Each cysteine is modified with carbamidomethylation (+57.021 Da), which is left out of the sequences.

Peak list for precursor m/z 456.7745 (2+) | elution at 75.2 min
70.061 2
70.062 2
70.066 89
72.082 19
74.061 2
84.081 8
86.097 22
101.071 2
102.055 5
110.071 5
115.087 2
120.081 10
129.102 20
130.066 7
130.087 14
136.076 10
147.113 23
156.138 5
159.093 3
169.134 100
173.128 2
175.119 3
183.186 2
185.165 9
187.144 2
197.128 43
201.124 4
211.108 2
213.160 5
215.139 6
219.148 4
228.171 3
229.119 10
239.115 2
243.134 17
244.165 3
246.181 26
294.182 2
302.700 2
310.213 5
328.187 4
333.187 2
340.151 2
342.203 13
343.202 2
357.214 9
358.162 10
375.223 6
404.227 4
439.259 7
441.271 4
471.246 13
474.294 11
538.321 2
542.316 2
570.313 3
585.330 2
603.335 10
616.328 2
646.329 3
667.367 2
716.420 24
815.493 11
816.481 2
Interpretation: PVIEVEVK
Match probability: 90%
Modified residues: none; Molecular formula: C42H73N9O13; Theoretical neutral mass: 911.5328 Da; Precursor error: +1.8 ppm; Matched intensity: 86%; Cleavages seen: 7 of 7; Neutral mass: 911.534 Da; Stretches of unproven order: none
Labelled peaks: 70.066 immonium P | 72.082 immonium V | 84.081 immonium K-17 | 86.097 immonium L/I | 102.055 immonium E | 129.102 y1-18 | 130.087 y1-17 | 147.113 y1 | 169.134 a2 | 185.165 internal VI-28 | 197.128 b2 | 201.124 internal EV-28 | 211.108 internal EV-18 | 213.160 internal VI | 215.139 internal IE-28 | 228.171 y2-18 | 229.119 internal EV | 243.134 internal IE | 246.181 y2 | 310.213 b3 | 328.187 internal VEV | 340.151 internal EVE-18 | 342.203 internal VIE | 357.214 y3-18 | 358.162 internal EVE | 375.223 y3 | 439.259 b4 | 441.271 internal VIEV | 471.246 internal IEVE | 474.294 y4 | 538.321 b5 | 585.330 y5-18 | 603.335 y5 | 667.367 b6 | 716.420 y6 | 815.493 y7

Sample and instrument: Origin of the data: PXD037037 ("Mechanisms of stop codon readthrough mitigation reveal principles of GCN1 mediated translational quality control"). Organisms in this study: Caenorhabditis elegans and Homo sapiens. Protein digestion was performed with trypsin. Instrument: Q Exactive HF (fragmentation by HCD).